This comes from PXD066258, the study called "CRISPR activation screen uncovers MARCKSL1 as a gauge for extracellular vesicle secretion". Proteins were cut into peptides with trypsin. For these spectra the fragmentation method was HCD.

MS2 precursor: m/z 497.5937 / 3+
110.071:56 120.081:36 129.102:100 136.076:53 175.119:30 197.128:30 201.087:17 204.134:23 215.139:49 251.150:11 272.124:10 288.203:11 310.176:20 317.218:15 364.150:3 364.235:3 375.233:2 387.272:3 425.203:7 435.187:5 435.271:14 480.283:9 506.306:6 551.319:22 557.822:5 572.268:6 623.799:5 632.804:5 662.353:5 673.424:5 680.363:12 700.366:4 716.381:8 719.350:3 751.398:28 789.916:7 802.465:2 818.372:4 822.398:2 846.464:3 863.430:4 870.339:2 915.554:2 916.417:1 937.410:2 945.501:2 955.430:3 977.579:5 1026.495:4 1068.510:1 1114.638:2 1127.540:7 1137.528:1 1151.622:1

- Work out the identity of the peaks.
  {"y2 +YK": 310.176, "y3 +D": 425.203, "y4 +F": 572.268, "y5 +K": 700.366, "y6 +Y": 863.430, "y7 +Y": 1026.495, "y8 +T": 1127.540, "y9++ +H": 632.804, "b3 +ILH": 364.235, "y1-H2O": 129.102, "y9-H2O++": 623.799, "immonium H": 110.071, "immonium F": 120.081, "immonium Y": 136.076}

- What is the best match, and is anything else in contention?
  ILHTYYKFDYK (99%)

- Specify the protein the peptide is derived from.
  Eukaryotic translation initiation factor 3 subunit C-like protein (EIF3CL, B5ME19), residues 508 to 518 (not unique: other genes encoding it, 1).